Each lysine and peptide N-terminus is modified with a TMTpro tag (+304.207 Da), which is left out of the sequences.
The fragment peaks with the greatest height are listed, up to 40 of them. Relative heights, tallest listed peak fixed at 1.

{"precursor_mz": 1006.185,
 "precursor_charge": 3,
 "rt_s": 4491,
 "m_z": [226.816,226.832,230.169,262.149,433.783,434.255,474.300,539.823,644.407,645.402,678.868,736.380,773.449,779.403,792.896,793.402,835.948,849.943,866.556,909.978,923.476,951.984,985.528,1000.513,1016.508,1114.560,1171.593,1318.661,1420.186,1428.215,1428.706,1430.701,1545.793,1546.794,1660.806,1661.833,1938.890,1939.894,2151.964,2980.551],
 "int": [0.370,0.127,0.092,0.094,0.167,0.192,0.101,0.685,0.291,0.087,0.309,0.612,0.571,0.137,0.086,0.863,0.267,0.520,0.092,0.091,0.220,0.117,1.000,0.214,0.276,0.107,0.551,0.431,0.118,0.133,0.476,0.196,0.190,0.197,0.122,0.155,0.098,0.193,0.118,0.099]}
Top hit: EKPDYDDNLFGEPDEGIVISR [very strong, 99%]
Matched intensity: 76%
Residues whose order the peaks leave open: P3-D4, Y5-D6, P13-D14, G16-I17, V18-I19, S20-R21
Peak annotations: 985.528 is y9 | 793.402 is b8++ | 539.823 is b4++ | 736.380 is b7++ | 773.449 is y7 | 1171.593 is y11 | 849.943 is b9++ | 1318.661 is y12 | 678.868 is b6++ | 644.407 is y6 | 1016.508 is b12++ | 923.476 is b10++ | 1000.513 is precursor-NH3+++ | 1546.794 is y14 M+1 | 1939.894 is y17 M+1 | 434.255 is b1 | 1545.793 is y14 | 433.783 is b2++ | 1660.806 is y15 | 951.984 is b11++ | 1114.560 is y10 | 474.300 is y4 | 1938.890 is y17 | 262.149 is y2 | 866.556 is b2

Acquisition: For digestion, trypsin was used. Data were collected on Orbitrap Fusion Lumos.